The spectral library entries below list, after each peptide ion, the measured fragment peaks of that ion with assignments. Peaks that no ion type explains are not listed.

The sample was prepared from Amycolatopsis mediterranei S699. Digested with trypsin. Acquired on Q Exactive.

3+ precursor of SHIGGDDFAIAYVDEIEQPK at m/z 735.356
157.134, 0.03 [int. AI-28];
185.128, 0.04 [int. AI];
207.112, 0.08 [int. AY-28];
225.098, 0.09 [b2];
226.155, 0.04 [y2-18];
235.107, 0.12 [int. AY];
235.143, 0.11 [int. YV-28];
243.133, 0.03 [int. EI];
244.165, 0.42 [y2];
245.077, 0.09 [int. DE];
263.140, 0.04 [int. YV];
338.182, 0.10 [b3];
344.144, 0.04 [int. VDE];
354.211, 0.13 [y3-18];
355.196, 0.17 [y3-17];
358.161, 0.05 [int. DEI];
371.192, 0.03 [int. IEQ];
372.225, 0.13 [y3];
415.176, 0.04 [b8^2];
450.696, 0.11 [b9^2];
487.202, 0.08 [int. DEIE];
501.265, 0.15 [y4];
507.229, 0.10 [b10^2];
542.757, 0.03 [b11^2];
543.256, 0.04 [b11^2 iso1];
567.245, 0.03 [b6];
614.348, 0.13 [y5];
682.280, 0.19 [b7];
743.391, 0.20 [y6];
801.352, 0.03 [a8];
829.344, 0.26 [b8];
858.419, 0.53 [y7];
872.383, 0.09 [a9];
882.372, 0.05 [b9-18];
900.383, 1.00 [b9];
957.491, 0.31 [y8];
1013.470, 0.28 [b10];
1084.506, 0.37 [b11];
1120.552, 0.27 [y9];
1174.552, 0.03 [y10-17];
1191.587, 0.21 [y10];
1247.553, 0.09 [b12]
Conf.: 0.99

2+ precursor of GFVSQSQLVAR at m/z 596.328
84.045, 0.03 [Imm-Q-17];
86.097, 0.18 [Imm-L/I];
101.071, 0.08 [Imm-Q];
112.087, 0.02 [Imm-R-17];
120.081, 0.20 [Imm-F];
159.113, 0.02 [int. VS-28];
175.119, 0.16 [y1];
177.102, 0.42 [a2];
187.107, 0.09 [int. VS];
205.097, 0.50 [b2];
216.096, 0.08 [int. SQ];
246.156, 0.21 [y2];
303.131, 0.02 [int. SQS];
304.164, 0.16 [b3];
329.184, 0.02 [int. SQL];
345.224, 0.11 [y3];
391.196, 0.03 [b4];
458.304, 0.12 [y4];
569.342, 0.02 [y5-17];
586.373, 0.12 [y5];
673.399, 0.59 [y6];
784.429, 0.08 [y7-17];
801.458, 0.26 [y7];
870.473, 0.06 [y8-18];
871.453, 0.09 [y8-17];
888.488, 1.00 [y8];
987.559, 0.16 [y9]
Conf.: 0.99

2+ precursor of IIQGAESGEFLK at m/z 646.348
101.071, 0.32 [Imm-Q];
102.055, 0.09 [Imm-E];
129.102, 0.08 [y1-18];
147.112, 0.12 [y1];
199.179, 1.00 [a2];
201.087, 0.08 [int. AE];
227.175, 0.13 [b2];
260.196, 0.08 [y2];
407.262, 0.08 [y3];
524.256, 0.38 [y10-18^2];
593.324, 0.12 [y5];
680.359, 0.25 [y6];
791.388, 0.08 [y7-18];
809.407, 0.08 [y7];
937.462, 0.65 [y9];
1048.485, 0.37 [y10-17];
1065.505, 0.23 [y10];
1066.509, 0.25 [y10 iso1]
Conf.: 0.99